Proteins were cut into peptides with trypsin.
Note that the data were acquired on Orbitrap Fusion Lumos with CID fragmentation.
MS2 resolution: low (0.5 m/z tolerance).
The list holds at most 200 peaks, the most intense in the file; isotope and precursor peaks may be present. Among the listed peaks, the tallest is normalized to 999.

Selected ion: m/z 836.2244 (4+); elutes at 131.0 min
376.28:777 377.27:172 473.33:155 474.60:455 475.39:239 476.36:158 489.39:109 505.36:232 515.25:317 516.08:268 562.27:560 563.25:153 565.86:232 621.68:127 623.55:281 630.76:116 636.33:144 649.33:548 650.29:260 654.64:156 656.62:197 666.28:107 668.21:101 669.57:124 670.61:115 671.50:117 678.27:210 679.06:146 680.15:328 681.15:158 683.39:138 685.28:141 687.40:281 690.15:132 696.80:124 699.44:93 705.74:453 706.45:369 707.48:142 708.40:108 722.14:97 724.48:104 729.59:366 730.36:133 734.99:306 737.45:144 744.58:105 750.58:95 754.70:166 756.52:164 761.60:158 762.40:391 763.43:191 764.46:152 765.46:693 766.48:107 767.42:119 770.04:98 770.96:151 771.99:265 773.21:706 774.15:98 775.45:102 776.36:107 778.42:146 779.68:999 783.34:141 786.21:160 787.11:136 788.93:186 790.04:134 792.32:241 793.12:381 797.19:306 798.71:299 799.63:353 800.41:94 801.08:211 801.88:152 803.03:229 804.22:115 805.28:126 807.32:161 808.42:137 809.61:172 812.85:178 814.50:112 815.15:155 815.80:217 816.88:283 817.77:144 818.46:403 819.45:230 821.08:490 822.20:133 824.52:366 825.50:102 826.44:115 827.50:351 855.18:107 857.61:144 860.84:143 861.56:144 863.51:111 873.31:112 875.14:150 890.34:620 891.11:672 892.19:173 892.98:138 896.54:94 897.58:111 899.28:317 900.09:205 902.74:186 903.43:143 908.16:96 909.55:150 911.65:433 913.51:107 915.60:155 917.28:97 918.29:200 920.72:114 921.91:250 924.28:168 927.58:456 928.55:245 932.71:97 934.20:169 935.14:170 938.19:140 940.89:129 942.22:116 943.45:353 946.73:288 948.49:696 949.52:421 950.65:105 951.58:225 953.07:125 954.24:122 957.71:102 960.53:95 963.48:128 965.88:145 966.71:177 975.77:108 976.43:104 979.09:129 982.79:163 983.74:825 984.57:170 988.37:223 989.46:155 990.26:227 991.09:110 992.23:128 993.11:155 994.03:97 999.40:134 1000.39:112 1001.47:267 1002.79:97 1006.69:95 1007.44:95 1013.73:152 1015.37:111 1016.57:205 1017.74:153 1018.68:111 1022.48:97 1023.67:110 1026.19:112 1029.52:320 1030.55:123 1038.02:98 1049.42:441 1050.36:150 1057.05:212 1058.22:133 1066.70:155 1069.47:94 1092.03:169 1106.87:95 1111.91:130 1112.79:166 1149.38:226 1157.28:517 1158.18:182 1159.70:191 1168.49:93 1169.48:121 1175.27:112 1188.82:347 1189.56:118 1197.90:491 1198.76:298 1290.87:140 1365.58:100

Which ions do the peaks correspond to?
- 376.28: y(1)
- 505.36: y(2)
- 515.25: y(8)++
- 562.27: y(3)
- 563.25: y(3) isotope
- 636.33: b(3)
- 649.33: y(4)
- 650.29: y(4) isotope
- 729.59: y(12)++
- 762.40: y(5)
- 763.43: y(5) isotope
- 773.21: y(13)++
- 899.28: b(14)++
- 943.45: b(15)++
- 948.49: b(6)
- 949.52: b(6) isotope
- 983.74: b(16)-H2O++
- 1029.52: y(8)
- 1030.55: y(8) isotope
- 1049.42: b(17)++
- 1157.28: b(19)++
- 1197.90: y(21)++
- 1290.87: b(22)++

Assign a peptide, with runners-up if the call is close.
[TMT6plex]-FVC[Carbamidomethyl]AQLPNPVLESISVIDTPGILSGEK[TMT6plex]
Estimated confidence: firm

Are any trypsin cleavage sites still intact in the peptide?
Missed sites: 0.